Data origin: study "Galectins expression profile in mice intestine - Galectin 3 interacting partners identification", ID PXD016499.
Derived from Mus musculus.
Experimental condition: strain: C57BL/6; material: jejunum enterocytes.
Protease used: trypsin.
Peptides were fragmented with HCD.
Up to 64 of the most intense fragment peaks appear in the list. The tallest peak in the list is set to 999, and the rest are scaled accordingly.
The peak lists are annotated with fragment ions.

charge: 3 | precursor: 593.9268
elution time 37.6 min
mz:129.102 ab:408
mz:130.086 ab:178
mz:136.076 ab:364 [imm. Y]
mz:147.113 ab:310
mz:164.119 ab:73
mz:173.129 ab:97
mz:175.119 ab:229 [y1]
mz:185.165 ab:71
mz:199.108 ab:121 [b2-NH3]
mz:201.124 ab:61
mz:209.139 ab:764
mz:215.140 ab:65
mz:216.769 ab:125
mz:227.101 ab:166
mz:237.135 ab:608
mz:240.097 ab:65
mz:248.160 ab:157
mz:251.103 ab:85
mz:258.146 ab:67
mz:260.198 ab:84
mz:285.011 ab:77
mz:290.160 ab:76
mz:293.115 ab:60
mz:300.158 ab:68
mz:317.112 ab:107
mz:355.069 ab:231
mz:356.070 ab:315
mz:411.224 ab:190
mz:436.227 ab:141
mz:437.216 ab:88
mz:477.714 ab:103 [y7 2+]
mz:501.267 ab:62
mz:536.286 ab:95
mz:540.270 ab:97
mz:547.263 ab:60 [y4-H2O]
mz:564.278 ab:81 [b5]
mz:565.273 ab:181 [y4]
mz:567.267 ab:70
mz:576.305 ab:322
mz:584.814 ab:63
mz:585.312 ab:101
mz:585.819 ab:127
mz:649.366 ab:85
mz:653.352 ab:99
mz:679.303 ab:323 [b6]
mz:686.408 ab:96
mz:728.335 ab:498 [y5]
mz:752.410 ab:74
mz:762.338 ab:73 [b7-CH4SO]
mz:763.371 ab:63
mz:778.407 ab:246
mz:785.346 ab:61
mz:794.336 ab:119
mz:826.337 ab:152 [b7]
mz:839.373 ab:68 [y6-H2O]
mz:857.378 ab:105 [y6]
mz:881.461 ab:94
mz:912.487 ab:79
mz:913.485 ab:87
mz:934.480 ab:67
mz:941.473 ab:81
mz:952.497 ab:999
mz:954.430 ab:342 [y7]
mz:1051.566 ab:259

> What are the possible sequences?
KSGYQDM(ox)PEYENFR, firm
Likely co-fragmented peptide: HVAEVLEYTK (2+, m/z 594.82): y1 147.113, b2 237.135, y2 248.160, y3 411.224, b4 437.216, b5 536.286, y4 540.270, b6 649.366, y5 653.352, b7 778.407, y7 881.461, b8 941.473, y8 952.497, y9 1051.566